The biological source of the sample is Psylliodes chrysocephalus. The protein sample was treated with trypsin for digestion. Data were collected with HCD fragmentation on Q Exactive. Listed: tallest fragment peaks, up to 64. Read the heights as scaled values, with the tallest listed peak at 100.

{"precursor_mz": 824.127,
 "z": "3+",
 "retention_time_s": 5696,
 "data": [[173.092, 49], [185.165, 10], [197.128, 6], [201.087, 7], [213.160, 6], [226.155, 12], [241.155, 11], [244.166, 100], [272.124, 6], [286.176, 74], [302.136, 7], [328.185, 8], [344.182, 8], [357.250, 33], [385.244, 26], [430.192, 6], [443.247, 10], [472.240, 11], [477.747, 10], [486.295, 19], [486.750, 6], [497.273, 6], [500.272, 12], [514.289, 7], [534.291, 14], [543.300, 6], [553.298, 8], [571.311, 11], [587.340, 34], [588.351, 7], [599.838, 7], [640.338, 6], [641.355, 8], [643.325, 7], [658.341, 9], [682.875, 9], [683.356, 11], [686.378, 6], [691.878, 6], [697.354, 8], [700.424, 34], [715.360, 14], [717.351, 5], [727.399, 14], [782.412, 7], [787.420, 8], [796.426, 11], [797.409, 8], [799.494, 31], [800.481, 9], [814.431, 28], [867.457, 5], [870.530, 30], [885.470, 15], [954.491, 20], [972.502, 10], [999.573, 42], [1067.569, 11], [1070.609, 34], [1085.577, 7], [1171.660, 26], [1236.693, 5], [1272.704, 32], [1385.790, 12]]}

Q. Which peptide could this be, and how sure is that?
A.
- TALVDASGVASLLTTAEAVITEIPK: 0.99

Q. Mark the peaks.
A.
- b2, 173.092
- LV-CO internal, 185.165
- AE internal, 201.087
- LV internal, 213.160
- y2-H2O, 226.155
- y2, 244.166
- AEA internal, 272.124
- b3, 286.176
- TAE internal, 302.136
- LVD internal, 328.185
- ITE internal, 344.182
- y3, 357.250
- b4, 385.244
- VITE internal, 443.247
- y4, 486.295
- b5, 500.272
- b6-H2O, 553.298
- b6, 571.311
- y5, 587.340
- b7, 658.341
- b8-H2O, 697.354
- y6, 700.424
- b8, 715.360
- b9-H2O, 796.426
- y7, 799.494
- b9, 814.431
- b10-H2O, 867.457
- y8, 870.530
- b10, 885.470
- b11-H2O, 954.491
- b11, 972.502
- y9, 999.573
- b12-H2O, 1067.569
- y10, 1070.609
- b12, 1085.577
- y11, 1171.660
- y12, 1272.704
- y13, 1385.790

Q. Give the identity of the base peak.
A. Ion y2 is the peak at m/z 244.166: the last 2 residues (PK), charge 1+.